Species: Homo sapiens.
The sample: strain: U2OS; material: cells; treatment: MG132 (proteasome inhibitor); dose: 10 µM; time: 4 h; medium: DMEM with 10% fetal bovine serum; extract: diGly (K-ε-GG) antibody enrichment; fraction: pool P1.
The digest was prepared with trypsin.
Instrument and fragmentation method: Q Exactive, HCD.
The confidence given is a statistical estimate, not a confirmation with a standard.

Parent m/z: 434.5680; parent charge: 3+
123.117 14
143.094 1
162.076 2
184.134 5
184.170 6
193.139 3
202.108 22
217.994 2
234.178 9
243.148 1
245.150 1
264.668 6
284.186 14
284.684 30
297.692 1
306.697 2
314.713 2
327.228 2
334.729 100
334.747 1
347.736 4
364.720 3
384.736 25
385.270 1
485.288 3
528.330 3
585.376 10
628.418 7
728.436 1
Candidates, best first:
#1 APVLK[GG]M[Oxidation]ELDR [0.60]
#2 something else [0.40]
Neutral mass: 1300.682 Da
What each peak is: none made